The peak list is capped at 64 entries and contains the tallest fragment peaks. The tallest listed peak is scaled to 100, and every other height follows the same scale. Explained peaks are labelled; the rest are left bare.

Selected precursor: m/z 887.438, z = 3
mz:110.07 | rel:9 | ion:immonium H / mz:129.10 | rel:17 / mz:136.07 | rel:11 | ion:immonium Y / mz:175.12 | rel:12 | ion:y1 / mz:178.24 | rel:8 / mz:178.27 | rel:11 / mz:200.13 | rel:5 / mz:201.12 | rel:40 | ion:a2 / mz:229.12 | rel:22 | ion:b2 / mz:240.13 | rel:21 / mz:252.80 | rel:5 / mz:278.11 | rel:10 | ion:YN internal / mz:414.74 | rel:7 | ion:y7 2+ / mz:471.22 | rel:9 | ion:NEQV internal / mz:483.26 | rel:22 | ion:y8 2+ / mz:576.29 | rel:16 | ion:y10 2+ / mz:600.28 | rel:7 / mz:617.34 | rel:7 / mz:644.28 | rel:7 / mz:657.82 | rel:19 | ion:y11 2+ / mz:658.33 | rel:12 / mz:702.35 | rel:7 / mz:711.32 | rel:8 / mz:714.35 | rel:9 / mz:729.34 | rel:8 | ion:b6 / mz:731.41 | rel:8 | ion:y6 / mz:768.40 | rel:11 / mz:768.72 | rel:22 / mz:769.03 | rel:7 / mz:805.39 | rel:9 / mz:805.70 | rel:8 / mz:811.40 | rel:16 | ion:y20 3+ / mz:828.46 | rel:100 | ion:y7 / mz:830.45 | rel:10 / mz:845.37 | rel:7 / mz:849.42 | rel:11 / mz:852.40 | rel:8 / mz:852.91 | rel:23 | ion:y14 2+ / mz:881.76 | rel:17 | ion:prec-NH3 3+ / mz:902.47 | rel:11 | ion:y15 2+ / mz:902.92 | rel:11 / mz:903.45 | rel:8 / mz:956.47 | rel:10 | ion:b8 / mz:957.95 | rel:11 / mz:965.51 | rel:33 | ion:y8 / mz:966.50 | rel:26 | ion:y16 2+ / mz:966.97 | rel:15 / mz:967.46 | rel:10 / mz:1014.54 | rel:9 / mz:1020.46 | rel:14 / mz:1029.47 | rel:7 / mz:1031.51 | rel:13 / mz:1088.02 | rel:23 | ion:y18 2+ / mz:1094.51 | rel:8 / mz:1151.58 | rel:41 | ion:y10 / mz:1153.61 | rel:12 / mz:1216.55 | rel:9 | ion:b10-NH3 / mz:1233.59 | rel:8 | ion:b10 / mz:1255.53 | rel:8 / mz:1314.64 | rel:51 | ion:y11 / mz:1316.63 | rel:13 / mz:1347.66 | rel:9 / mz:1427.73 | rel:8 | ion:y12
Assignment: DIEKNEQVYNIYGEHPNSELLR
Estimated confidence: very high
Modifications: none | Elemental formula: C116H178N32O40 | Backbone bonds with an ion: 12 of 21 | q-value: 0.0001 | Order not shown by the fragments: D1-I2, E3-K4, N5-E6, Y9-N10, G13-E14, N17-L21

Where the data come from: Yeast (Saccharomyces cerevisiae) strains expressing HA-tagged Tom40 or a Tom40-18 variant were compared with a pdr5-deletion strain carrying the empty p426-ADH vector, four replicates each. The design likely probes proteins associated with the mitochondrial outer membrane translocase Tom40. Recorded for this sample: organism: Saccharomyces cerevisiae. Enzyme: trypsin. The fragmentation method was HCD.